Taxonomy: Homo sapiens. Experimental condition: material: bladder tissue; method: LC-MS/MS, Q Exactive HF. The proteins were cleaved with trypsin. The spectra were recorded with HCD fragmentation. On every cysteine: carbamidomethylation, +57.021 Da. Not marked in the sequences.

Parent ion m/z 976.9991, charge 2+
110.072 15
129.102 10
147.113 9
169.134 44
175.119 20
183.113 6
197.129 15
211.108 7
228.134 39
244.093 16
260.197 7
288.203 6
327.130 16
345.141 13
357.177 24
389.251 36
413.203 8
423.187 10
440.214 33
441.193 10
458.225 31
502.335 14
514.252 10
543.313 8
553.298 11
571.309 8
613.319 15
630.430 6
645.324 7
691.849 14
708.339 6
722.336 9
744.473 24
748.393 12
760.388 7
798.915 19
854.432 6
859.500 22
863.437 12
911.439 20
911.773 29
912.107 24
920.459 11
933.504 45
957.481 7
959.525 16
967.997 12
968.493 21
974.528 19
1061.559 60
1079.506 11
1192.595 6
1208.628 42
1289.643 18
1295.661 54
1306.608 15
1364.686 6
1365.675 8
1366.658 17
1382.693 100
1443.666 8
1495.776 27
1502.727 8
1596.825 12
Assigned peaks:
* 175.119 = y1+
* 288.203 = y2+
* 389.251 = y3+
* 502.335 = y4+
* 630.430 = y5+
* 744.473 = y6+
* 859.500 = y7+
* 974.528 = y8+
* 1061.559 = y9+
* 1208.628 = y10+
* 1295.661 = y11+
* 1382.693 = y12+
* 691.849 = y12++
* 1495.776 = y13+
* 748.393 = y13++
* 1596.825 = y14+
* 798.915 = y14++
* 863.437 = y15++
* 920.459 = y16++
* 228.134 = b2+
* 357.177 = b3+
* 458.225 = b4+
* 571.309 = b5+
* 1364.686 = y12-H2O+
* 1365.675 = y12-NH3+
* 854.432 = y15-H2O++
* 211.108 = b2-NH3+
* 440.214 = b4-H2O+
* 553.298 = b5-H2O+
* 543.313 = a5+
* 967.997 = p-H2O++
* 968.493 = p-NH3++
* 244.093 = internal-NE
* 327.130 = internal-NET-H2O
* 345.141 = internal-NET
Putative peptide: LNETLSSFSDDNKITIR - 0.99
Intensity explained: 65%
Bonds covered: 16 of 16
Protein match: Ubiquitin carboxyl-terminal hydrolase 47 (USP47, Q96K76)
Protein positions: 1097-1113
Protein's organism: Homo sapiens
Probably mixed in: PVPSYIQRPDYADHPLGMSESEQALK (3+), giving y1+ 147.113, b2+ 197.129, y2+ 260.197, y10+ 1079.506, y11+ 1192.595, y12+ 1289.643, b13+ 1502.727